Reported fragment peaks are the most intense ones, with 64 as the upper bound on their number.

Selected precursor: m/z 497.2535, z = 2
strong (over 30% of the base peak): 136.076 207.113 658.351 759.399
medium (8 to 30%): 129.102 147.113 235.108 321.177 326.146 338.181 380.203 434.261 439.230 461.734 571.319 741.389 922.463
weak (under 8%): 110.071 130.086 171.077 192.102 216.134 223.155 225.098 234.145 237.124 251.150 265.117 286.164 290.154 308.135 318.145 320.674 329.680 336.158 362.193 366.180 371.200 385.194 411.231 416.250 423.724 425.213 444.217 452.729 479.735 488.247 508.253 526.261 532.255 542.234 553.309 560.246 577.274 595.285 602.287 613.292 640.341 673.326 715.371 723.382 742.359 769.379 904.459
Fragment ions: 147.113 -> y1 +K, 234.145 -> y2 +S, 321.177 -> y3 +S, 434.261 -> y4 +L, 571.319 -> y5 +H, 286.164 -> y5++, 658.351 -> y6 +S, 329.680 -> y6++, 759.399 -> y7 +T, 380.203 -> y7++, 922.463 -> y8 +Y, 461.734 -> y8++, 235.108 -> b2 +AY, 336.158 -> b3 +T, 560.246 -> b5 +SH, 673.326 -> b6 +L, 129.102 -> y1-H2O, 130.086 -> y1-NH3, 216.134 -> y2-H2O, 416.250 -> y4-H2O, 553.309 -> y5-H2O, 640.341 -> y6-H2O, 320.674 -> y6-H2O++, 741.389 -> y7-H2O, 371.200 -> y7-H2O++, 904.459 -> y8-H2O, 452.729 -> y8-H2O++, 318.145 -> b3-H2O, 542.234 -> b5-H2O, 207.113 -> a2, 532.255 -> a5, 488.247 -> precursor-H2O++, 223.155 -> internal HL-CO, 225.098 -> internal SH, 237.124 -> internal YT-CO, 251.150 -> internal HL, 265.117 -> internal YT, 308.135 -> internal TSH-H2O, 326.146 -> internal TSH, 338.181 -> internal SHL, 425.213 -> internal SHLS, 439.230 -> internal TSHL, 110.071 -> imm(H), 136.076 -> imm(Y)
Candidate: AYTSHLSSK
How sure: near certain
Modified residues: none; Formula: C43H68N12O15; Bonds covered: 8 of 8; Source protein: Cytochrome b-c1 complex subunit 10, mitochondrial (QCR10, P37299); Residues: 2-10; Taxon: Saccharomyces cerevisiae; Stretches of unproven order: none

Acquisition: Sample organism: Saccharomyces cerevisiae. Sample conditions: material: mitochondria. The digesting enzyme was trypsin. For these measurements the instrument was Orbitrap Exploris 480.